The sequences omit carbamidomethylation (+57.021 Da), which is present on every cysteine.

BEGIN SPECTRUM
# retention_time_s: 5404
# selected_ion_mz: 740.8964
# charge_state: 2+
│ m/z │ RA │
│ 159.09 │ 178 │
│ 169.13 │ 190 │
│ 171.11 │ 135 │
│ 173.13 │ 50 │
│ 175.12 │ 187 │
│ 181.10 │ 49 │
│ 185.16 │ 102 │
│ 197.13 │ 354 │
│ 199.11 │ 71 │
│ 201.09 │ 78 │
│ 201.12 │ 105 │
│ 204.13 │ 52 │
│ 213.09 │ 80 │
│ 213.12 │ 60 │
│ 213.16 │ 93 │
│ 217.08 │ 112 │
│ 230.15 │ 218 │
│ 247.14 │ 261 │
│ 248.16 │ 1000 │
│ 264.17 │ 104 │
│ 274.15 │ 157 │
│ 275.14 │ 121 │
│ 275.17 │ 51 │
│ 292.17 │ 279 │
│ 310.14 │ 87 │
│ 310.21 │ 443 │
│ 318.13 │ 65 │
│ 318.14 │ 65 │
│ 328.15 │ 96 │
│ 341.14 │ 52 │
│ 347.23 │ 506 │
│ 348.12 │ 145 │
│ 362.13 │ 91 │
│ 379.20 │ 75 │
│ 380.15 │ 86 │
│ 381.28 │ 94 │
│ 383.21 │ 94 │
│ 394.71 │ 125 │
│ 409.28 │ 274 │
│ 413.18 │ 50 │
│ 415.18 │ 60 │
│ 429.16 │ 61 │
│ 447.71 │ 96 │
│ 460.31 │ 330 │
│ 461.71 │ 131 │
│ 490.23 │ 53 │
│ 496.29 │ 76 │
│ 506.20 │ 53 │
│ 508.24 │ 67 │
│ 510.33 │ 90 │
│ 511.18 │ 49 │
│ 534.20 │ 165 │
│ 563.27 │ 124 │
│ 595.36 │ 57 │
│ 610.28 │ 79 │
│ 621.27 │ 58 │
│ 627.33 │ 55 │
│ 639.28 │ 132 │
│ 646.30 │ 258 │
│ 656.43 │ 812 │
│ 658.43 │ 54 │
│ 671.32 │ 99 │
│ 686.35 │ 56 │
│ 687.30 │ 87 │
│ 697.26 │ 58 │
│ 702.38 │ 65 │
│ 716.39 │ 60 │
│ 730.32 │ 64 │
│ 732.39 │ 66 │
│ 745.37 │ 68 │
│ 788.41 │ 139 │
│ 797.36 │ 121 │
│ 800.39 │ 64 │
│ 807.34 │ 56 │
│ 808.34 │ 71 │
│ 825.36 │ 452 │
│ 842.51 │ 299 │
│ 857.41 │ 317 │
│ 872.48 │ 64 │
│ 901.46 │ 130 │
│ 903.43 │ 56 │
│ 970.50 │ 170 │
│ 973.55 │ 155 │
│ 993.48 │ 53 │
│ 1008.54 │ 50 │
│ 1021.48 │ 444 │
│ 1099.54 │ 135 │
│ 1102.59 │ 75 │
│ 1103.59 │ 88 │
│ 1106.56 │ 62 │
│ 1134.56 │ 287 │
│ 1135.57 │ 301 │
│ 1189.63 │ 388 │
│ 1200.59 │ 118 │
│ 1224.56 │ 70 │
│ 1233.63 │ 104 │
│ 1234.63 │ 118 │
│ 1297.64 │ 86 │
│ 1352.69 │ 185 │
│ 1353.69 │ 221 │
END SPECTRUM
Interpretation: KYSEMWPVIVTK
Match confidence: confident, 99%
Bonds covered: 10 of 11 | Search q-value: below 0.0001 | Protein match: Ferredoxin (SPO1419, Q5LTJ5) | Organism: Ruegeria pomeroyi | Precursor neutral mass: 1479.778 Da
Ions assigned: {"248.16": "y2", "347.23": "y3", "460.31": "y4", "656.43": "y6", "842.51": "y7", "973.55": "y8", "1102.59": "y9", "1189.63": "y10", "1352.69": "y11", "292.17": "b2", "379.20": "b3", "508.24": "b4", "639.28": "b5", "825.36": "b6", "413.18": "b6++", "461.71": "b7++", "1021.48": "b8", "1134.56": "b9", "1233.63": "b10", "230.15": "y2-H2O", "274.15": "b2-H2O", "275.14": "b2-NH3", "490.23": "b4-H2O", "621.27": "b5-H2O", "808.34": "b6-NH3", "264.17": "a2", "797.36": "a6", "993.48": "a8", "1106.56": "a9", "169.13": "int PV-CO", "173.13": "int VT-CO", "185.16": "int VI-CO", "197.13": "int PV", "201.12": "int VT", "213.16": "int VI", "217.08": "int SE", "310.21": "int PVI", "318.13": "int MW", "348.12": "int SEM", "362.13": "int YSE-H2O", "380.15": "int YSE", "383.21": "int WPV", "409.28": "int PVIV", "415.18": "int MWP", "496.29": "int WPVI", "510.33": "int PVIVT", "534.20": "int SEMW", "159.09": "imm. W", "1103.59": "y9 M+1", "1135.57": "b9 M+1", "1234.63": "b10 M+1", "1353.69": "y11 M+1"}

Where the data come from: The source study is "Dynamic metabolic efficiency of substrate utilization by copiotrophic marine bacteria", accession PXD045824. Species listed for the study: Alteromonas macleodii and Ruegeria pomeroyi DSS-3. Recorded for this sample: strain: DSS-3; material: cells; medium: glucose + acetate. The digestion used trypsin. Spectra from Orbitrap Fusion.